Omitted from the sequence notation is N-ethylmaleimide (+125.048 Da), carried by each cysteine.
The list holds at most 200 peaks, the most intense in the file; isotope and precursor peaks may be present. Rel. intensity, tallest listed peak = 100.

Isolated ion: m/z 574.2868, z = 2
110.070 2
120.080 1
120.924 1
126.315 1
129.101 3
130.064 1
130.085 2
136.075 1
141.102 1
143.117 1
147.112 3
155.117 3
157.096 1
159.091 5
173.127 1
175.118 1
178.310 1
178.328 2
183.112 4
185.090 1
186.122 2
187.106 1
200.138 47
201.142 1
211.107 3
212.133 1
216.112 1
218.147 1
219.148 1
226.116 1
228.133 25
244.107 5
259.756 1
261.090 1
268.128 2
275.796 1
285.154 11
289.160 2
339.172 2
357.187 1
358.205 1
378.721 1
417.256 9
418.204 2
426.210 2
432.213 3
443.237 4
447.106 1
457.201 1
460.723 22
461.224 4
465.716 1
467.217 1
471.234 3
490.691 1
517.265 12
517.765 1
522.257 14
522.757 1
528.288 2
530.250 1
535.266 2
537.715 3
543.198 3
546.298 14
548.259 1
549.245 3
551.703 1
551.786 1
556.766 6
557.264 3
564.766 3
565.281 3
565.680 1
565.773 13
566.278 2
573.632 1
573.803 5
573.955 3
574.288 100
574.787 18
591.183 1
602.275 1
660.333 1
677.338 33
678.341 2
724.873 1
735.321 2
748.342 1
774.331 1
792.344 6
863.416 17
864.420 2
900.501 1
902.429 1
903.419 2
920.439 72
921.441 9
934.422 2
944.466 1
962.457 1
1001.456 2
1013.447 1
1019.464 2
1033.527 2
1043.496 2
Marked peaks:
y1 147.112
y4 417.256
y5 546.298
y6 677.338
y6++ 339.172
y7 863.416
y7++ 432.213
y8 920.439
y8++ 460.723
y9 1033.527
y9++ 517.265
b2 228.133
b3 285.154
b4 471.234
b5 602.275
b9 1001.456
y1-H2O 129.101
y1-NH3 130.085
y5-H2O 528.288
y8-H2O 902.429
y8-NH3 903.419
b2-NH3 211.107
b3-NH3 268.128
a2 200.138
a4 443.237
prec-H2O++ 565.281
prec-NH3++ 565.773
prec++ 574.288
int. GW-CO 216.112
int. GW 244.107
int. ME 261.090
immonium W 159.091
a2 isotope 201.142
y8++ isotope 461.224
y9++ isotope 517.765
prec-NH3++ isotope 566.278
prec++ isotope 574.787
y6 isotope 678.341
y7 isotope 864.420
y8 isotope 921.441
Peptide call: NLGWMEGGRK
Reliability: high, 99%
Other candidates: n/a
Molecular formula: C49H78N16O14S
Theoretical neutral mass: 1146.5604 Da
Share of listed intensity explained: 80%

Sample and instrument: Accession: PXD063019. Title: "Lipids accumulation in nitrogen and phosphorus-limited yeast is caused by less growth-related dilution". Species in the dataset: Yarrowia lipolytica and Rhodotorula toruloides. Recorded for this sample: strain: IFO0880; material: cells; method: label-free data-dependent acquisition, Orbitrap Fusion Lumos. The protease used was trypsin. Note that fragmentation was by HCD.